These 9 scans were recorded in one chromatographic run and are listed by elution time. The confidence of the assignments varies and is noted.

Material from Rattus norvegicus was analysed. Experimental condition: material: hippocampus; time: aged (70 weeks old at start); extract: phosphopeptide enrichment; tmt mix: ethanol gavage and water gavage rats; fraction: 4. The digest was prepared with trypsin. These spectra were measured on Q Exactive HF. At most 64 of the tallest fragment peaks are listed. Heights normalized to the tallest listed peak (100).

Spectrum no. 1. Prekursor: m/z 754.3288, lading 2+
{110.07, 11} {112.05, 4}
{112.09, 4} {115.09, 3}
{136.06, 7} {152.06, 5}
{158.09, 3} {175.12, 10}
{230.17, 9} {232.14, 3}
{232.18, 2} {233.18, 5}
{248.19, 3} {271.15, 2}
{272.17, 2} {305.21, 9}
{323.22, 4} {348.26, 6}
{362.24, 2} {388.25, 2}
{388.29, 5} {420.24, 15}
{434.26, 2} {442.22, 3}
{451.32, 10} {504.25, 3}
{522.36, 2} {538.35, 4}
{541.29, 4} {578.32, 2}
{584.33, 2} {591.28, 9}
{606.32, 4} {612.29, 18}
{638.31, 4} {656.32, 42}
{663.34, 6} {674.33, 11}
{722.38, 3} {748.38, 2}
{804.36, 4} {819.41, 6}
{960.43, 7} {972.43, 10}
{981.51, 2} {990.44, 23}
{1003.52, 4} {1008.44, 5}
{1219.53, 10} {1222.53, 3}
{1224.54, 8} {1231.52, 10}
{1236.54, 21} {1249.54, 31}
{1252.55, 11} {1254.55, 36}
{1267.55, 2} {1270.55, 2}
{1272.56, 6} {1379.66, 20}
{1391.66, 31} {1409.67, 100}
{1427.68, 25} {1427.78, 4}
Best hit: (tmtpro)-DWGSS(ph)SGSQGR (prob. 55%); or (tmtpro)-DWGS(ph)SSGSQGR (prob. 30%)
The peaks do not settle the modification site.
Precursor neutral mass: 1506.643 Da
Interpreted peaks (best match):
175.12	y1 +R
232.14	y2 +G
504.25	y5 +GSQ
591.28	y6 +S
420.24	b1 +(tmtpro)-D
606.32	b2 +W
663.34	b3 +G
158.09	y1-NH3
804.36	y9-H3PO4
990.44	y10-H3PO4
578.32	a2
112.09	immonium R-NH3
305.21	cleaved tag

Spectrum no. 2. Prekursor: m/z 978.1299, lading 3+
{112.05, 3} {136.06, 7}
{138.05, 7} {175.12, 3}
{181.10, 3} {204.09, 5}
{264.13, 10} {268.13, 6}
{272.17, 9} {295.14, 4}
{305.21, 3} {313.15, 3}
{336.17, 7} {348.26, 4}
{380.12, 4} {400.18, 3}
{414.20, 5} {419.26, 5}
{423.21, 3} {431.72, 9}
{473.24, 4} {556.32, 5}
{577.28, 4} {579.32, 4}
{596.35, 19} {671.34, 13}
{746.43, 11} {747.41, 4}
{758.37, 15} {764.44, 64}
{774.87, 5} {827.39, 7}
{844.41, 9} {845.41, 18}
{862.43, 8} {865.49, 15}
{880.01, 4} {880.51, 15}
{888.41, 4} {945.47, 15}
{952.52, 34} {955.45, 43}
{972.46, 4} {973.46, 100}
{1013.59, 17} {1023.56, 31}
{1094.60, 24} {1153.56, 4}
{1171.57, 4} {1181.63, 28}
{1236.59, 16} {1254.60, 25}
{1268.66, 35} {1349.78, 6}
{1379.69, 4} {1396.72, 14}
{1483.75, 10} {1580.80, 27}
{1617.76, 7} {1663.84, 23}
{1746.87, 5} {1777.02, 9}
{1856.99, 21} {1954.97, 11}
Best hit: (tmtpro)-NHDSSQPTT(ph)PSQSSAASTPAPNLPR (prob. 95%); or (tmtpro)-NHDSSQPT(ph)TPSQSSAASTPAPNLPR (prob. 5%)
The peaks do not settle the modification site.
Chemical formula: C112[13C]7H192N35[15N]2O47P | Protein match: Multivesicular body subunit 12B (Mvb12b, A0ABK0L6V2) | Precursor neutral mass: 2931.368 Da | Order not shown by the fragments: P7-T8, P19-A20, P21-L23
Interpreted peaks (best match):
175.12	y1 +R
272.17	y2 +P
596.35	y5 +PNL
764.44	y7 +PA
865.49	y8 +T
952.52	y9 +S
1023.56	y10 +A
1094.60	y11 +A
1181.63	y12 +S
1268.66	y13 +S
1396.72	y14 +Q
1483.75	y15 +S
1580.80	y16 +P
419.26	b1 +(tmtpro)-N
556.32	b2 +H
671.34	b3 +D
336.17	b3++
758.37	b4 +S
845.41	b5 +S
423.21	b5++
973.46	b6 +Q
1171.57	b8 +PT
579.32	y5-NH3
747.41	y7-NH3
1379.69	y14-NH3
1663.84	y17-H3PO4
827.39	b5-H2O
414.20	b5-H2O++
955.45	b6-H2O
1153.56	b8-H2O
577.28	b8-H2O++
1254.60	b9-H3PO4
945.47	precursor-H3PO4+++
972.46	precursor-NH3+++
295.14	internal SQP-H2O
313.15	internal SQP
380.12	internal PTT(ph)
400.18	internal SSQP
305.21	cleaved tag

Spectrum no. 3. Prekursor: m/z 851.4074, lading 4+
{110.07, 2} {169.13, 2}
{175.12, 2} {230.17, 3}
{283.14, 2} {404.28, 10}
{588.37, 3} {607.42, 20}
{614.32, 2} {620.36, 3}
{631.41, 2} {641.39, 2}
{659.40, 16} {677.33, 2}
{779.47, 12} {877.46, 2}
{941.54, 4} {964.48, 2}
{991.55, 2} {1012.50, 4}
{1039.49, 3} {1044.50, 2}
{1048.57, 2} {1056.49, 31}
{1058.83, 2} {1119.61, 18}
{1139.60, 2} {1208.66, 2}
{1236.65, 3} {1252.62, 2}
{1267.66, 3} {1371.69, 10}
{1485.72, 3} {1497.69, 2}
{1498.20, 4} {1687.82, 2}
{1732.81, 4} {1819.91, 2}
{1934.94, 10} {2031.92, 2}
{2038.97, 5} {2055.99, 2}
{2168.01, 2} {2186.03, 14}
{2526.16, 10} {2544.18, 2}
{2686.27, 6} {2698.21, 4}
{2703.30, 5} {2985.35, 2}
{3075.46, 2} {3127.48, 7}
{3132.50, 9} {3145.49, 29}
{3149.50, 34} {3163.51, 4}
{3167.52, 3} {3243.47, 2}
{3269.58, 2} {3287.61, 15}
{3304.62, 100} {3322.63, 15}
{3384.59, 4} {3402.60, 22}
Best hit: (tmtpro)-SLDGAEFSRPAS(ph)VSENHDAGPDGDK(tmtpro)R (prob. 30%); or (tmtpro)-SLDGAEFSRPASVS(ph)ENHDAGPDGDK(tmtpro)R (prob. 30%); or (tmtpro)-SLDGAEFS(ph)RPASVSENHDAGPDGDK(tmtpro)R (prob. 25%); or another sequence or form (prob. 15%)
The peaks do not settle the modification site.
Protein match: Band 4.1-like protein 1 (Epb41l1, Q9WTP0) | Precursor neutral mass: 3401.600 Da
Interpreted peaks (best match):
175.12	y1 +R
607.42	y2 +K(tmtpro)
779.47	y4 +GD
991.55	y6 +PD
1048.57	y7 +G
1119.61	y8 +A
1371.69	y10 +HD
1485.72	y11 +N
2526.16	y20
620.36	b3 +(tmtpro)-SLD
877.46	b6 +GAE
1267.66	b9 +FSR
2031.92	b16
1819.91	b15-H3PO4
2186.03	b18-H3PO4
2698.21	b24-H3PO4
3402.60	precursor
110.07	immonium H

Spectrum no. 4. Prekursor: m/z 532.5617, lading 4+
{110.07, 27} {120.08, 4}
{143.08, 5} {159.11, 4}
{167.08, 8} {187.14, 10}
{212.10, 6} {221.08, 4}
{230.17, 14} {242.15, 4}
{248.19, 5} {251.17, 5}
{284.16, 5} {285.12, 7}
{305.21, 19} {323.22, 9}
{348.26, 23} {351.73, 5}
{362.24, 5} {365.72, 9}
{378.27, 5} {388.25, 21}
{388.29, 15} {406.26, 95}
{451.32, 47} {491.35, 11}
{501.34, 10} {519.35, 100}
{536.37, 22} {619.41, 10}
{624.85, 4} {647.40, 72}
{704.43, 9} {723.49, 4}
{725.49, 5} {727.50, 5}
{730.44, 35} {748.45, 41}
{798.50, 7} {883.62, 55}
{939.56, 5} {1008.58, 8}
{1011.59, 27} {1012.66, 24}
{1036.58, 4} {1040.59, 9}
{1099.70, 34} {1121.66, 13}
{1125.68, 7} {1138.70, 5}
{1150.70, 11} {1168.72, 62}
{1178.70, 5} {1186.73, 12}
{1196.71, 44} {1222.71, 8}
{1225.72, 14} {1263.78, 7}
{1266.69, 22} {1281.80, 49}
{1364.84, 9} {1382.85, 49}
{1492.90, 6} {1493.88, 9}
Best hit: (tmtpro)-TLQTLS(ph)SEK(tmtpro)K(tmtpro) (prob. 75%); or (tmtpro)-TLQT(ph)LSSEK(tmtpro)K(tmtpro) (prob. 15%); or (tmtpro)-TLQTLSS(ph)EK(tmtpro)K(tmtpro) (prob. 10%)
The peaks do not settle the modification site.
Precursor neutral mass: 2126.218 Da
Interpreted peaks (best match):
451.32	y1 +K(tmtpro)
883.62	y2 +K(tmtpro)
1012.66	y3 +E
1099.70	y4 +S
1266.69	y5 +S(ph)
406.26	b1 +(tmtpro)-T
519.35	b2 +L
647.40	b3 +Q
748.45	b4 +T
1168.72	y5-H3PO4
624.85	y5-H2O++
1281.80	y6-H3PO4
1382.85	y7-H3PO4
501.34	b2-H2O
730.44	b4-H2O
378.27	a1
491.35	a2
619.41	a3
242.15	internal LQ
305.21	cleaved tag

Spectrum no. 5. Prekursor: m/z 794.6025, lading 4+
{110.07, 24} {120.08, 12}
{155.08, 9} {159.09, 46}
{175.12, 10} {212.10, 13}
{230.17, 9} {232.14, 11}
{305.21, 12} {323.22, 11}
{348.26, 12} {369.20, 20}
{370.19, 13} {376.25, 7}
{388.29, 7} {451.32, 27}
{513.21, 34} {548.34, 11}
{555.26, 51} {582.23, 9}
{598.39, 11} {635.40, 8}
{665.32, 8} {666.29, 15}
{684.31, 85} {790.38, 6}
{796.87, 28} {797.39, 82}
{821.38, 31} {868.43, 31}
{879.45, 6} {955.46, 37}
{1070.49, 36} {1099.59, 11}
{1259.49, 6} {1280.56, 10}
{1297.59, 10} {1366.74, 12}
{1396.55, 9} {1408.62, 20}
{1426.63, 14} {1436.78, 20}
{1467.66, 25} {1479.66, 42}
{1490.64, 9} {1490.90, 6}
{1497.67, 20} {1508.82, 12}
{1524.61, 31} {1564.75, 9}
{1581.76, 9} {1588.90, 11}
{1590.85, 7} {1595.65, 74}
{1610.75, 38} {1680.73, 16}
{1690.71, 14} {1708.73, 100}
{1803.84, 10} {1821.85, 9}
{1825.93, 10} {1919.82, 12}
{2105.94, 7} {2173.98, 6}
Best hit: (tmtpro)-AC(cam)ESS(ph)PQDHQALPGGWDSAIEGEHGR (prob. 60%); or (tmtpro)-AC(cam)ES(ph)SPQDHQALPGGWDSAIEGEHGR (prob. 40%)
The peaks do not settle the modification site.
Precursor neutral mass: 3174.381 Da
Interpreted peaks (best match):
175.12	y1 +R
232.14	y2 +G
369.20	y3 +H
555.26	y5 +GE
684.31	y6 +E
797.39	y7 +I
868.43	y8 +A
955.46	y9 +S
1070.49	y10 +D
1467.66	y14
376.25	b1 +(tmtpro)-A
665.32	b3 +C(cam)E
1259.49	b8
1396.55	b9 +H
1524.61	b10 +Q
1595.65	b11 +A
1708.73	b12 +L
1919.82	b15 +PGG
666.29	y6-H2O
821.38	b5-H3PO4
1426.63	b10-H3PO4
1497.67	b11-H3PO4
1610.75	b12-H3PO4
1690.71	b12-H2O
1821.85	b15-H3PO4
348.26	a1
1680.73	a12
155.08	internal PG
212.10	internal PGG
513.21	internal PGGWD
110.07	immonium H
159.09	immonium W
305.21	cleaved tag

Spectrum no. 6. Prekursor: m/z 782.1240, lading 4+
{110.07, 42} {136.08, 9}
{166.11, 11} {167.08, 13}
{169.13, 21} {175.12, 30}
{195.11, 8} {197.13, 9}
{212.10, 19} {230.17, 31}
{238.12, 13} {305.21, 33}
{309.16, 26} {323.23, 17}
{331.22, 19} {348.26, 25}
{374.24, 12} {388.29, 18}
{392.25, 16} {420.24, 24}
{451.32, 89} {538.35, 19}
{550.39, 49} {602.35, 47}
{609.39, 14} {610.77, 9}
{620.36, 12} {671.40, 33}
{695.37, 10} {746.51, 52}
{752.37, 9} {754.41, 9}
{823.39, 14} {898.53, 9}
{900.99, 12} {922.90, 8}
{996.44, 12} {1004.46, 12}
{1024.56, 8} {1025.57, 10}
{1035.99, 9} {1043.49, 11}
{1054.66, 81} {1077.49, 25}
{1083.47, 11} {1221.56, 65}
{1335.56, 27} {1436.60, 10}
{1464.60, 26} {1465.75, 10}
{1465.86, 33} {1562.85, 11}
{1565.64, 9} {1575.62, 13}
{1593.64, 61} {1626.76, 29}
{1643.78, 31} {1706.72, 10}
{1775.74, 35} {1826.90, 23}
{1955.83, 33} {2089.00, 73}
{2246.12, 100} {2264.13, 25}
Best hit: (tmtpro)-SNSQC(cam)DSHDEEIS(ph)PTPPNPVVK(tmtpro) (prob. 75%); or (tmtpro)-SNSQC(cam)DSHDEEISPT(ph)PPNPVVK(tmtpro) (prob. 20%)
The peaks do not settle the modification site.
Precursor neutral mass: 3124.467 Da
Interpreted peaks (best match):
451.32	y1 +K(tmtpro)
550.39	y2 +V
746.51	y4 +PV
1054.66	y7 +PPN
392.25	b1 +(tmtpro)-S
996.44	b6
1083.47	b7 +S
610.77	b8++ +H
1335.56	b9 +D
1464.60	b10 +E
1593.64	b11 +E
1706.72	b12 +I
1575.62	b11-H2O
1775.74	b13-H3PO4
1436.60	a10
1565.64	a11
309.16	internal PPN
110.07	immonium H
305.21	cleaved tag

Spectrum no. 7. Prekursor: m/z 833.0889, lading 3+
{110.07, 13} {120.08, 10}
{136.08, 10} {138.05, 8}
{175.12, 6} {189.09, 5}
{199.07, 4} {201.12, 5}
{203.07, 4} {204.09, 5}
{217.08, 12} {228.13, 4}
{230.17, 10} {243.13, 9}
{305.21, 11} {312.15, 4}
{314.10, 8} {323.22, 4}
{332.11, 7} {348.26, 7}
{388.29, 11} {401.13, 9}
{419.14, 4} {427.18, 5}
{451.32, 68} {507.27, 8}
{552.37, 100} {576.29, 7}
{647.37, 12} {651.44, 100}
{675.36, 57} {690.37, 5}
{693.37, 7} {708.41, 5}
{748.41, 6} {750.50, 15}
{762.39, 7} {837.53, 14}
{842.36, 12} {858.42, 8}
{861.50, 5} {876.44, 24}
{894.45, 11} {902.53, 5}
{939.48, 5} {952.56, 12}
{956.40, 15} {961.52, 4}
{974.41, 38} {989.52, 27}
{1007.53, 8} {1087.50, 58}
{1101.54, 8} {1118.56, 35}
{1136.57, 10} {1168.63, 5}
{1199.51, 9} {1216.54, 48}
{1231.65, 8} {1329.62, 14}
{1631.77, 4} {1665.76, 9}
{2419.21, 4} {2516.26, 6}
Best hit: (tmtpro)-SDS(ph)VSNLELSEDSVVTK(tmtpro) (prob. 85%); or (tmtpro)-SDSVS(ph)NLELSEDSVVTK(tmtpro) (prob. 10%)
The peaks do not settle the modification site.
Chemical formula: C90[13C]14H176N21[15N]4O42P | Precursor neutral mass: 2496.245 Da | Order not shown by the fragments: S1-D2, S3-N6, S10-E11
Interpreted peaks (best match):
451.32	y1 +K(tmtpro)
552.37	y2 +T
651.44	y3 +V
750.50	y4 +V
837.53	y5 +S
952.56	y6 +D
1168.63	y8 +SE
507.27	b2 +(tmtpro)-SD
974.41	b6
1087.50	b7 +L
1216.54	b8 +E
1329.62	b9 +L
576.29	b3-H3PO4
675.36	b4-H3PO4
762.39	b5-H3PO4
842.36	b5-H2O
876.44	b6-H3PO4
956.40	b6-H2O
989.52	b7-H3PO4
1118.56	b8-H3PO4
1199.51	b8-NH3
1231.65	b9-H3PO4
189.09	internal SE-CO
199.07	internal SE-H2O
201.12	internal LS
203.07	internal DS
217.08	internal SE
228.13	internal NL
243.13	internal LE
314.10	internal SED-H2O
332.11	internal SED
419.14	internal SEDS
305.21	cleaved tag

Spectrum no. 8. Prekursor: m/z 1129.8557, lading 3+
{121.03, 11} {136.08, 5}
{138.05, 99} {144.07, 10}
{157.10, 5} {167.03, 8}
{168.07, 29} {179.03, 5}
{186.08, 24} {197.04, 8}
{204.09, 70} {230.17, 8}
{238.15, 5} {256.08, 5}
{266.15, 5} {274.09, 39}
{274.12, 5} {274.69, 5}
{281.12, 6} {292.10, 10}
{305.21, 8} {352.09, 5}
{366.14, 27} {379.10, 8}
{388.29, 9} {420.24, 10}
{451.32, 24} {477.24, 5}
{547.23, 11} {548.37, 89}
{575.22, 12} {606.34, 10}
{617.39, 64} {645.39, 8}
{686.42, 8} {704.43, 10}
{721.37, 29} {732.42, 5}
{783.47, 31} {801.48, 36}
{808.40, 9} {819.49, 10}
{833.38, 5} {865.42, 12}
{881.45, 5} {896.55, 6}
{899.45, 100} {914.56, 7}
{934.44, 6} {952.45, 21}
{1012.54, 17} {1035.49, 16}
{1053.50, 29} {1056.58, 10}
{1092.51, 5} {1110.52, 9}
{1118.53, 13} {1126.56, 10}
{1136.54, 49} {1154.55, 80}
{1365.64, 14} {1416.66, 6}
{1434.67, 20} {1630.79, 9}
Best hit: (tmtpro)-DSVDSGSTTPNS(ph)PVSESALC(cam)IPSS(ph)PK(tmtpro) (prob. 75%); or (tmtpro)-DSVDSGSTTPNSPVSES(ph)ALC(cam)IPSS(ph)PK(tmtpro) (prob. 15%); or (tmtpro)-DSVDSGSTTPNSPVS(ph)ESALC(cam)IPSS(ph)PK(tmtpro) (prob. 10%)
The peaks do not settle the modification site.
Protein match: Metabotropic glutamate receptor 5 (Grm5, P31424) | Precursor neutral mass: 3386.545 Da
Interpreted peaks (best match):
451.32	y1 +K(tmtpro)
548.37	y2 +P
274.69	y2++
899.45	y5 +PSS(ph)
1012.54	y6 +I
420.24	b1 +(tmtpro)-D
606.34	b3 +SV
721.37	b4 +D
808.40	b5 +S
865.42	b6 +G
952.45	b7 +S
1053.50	b8 +T
1154.55	b9 +T
1365.64	b11 +PN
617.39	y3-H3PO4
704.43	y4-H3PO4
801.48	y5-H3PO4
881.45	y5-H2O
914.56	y6-H3PO4
934.44	b7-H2O
1035.49	b8-H2O
1136.54	b9-H2O
1434.67	b12-H3PO4
1630.79	b14-H3PO4
1126.56	a9
274.12	internal LC(cam)
352.09	internal PSS(ph)
379.10	internal PNS(ph)
575.22	internal PNS(ph)PV
305.21	cleaved tag

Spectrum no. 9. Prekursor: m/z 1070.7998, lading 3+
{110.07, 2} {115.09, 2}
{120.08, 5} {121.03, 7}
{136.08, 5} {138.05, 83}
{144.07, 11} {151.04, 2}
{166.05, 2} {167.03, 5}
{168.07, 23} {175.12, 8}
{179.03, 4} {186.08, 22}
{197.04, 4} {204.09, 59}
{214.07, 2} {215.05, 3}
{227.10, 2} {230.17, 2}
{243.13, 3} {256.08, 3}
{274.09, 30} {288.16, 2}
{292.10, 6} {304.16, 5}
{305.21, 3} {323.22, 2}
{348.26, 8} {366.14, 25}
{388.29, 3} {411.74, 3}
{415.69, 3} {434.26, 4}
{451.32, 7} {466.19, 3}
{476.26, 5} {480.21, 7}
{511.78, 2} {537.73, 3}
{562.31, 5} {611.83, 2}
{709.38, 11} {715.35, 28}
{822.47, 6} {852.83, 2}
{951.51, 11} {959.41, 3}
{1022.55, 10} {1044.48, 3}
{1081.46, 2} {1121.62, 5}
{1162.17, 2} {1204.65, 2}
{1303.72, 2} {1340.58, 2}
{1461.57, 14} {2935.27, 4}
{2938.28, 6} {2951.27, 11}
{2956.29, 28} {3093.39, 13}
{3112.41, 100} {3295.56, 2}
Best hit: (tmtpro)-EQFLEAVTVSAGDEEEDEDGS(ph)REER (prob. 99%)
Chemical formula: C122[13C]7H202N33[15N]2O58P | Protein match: Sodium/calcium exchanger 2 (Slc8a2, P48768) | Precursor neutral mass: 3209.378 Da | Order not shown by the fragments: T8-E23
Interpreted peaks:
175.12	y1 +R
304.16	y2 +E
434.26	b1 +(tmtpro)-E
562.31	b2 +Q
709.38	b3 +F
822.47	b4 +L
951.51	b5 +E
1022.55	b6 +A
1121.62	b7 +V
715.35	y6-H3PO4
415.69	y7-H3PO4++
959.41	y8-H3PO4
480.21	y8-H3PO4++
537.73	y9-H3PO4++
1461.57	y12-H3PO4
852.83	y15-H3PO4++
1081.46	y20-H3PO4++
1204.65	b8-H2O
1303.72	b9-H2O
2938.28	b24-H3PO4
288.16	internal TVS
120.08	immonium F
305.21	cleaved tag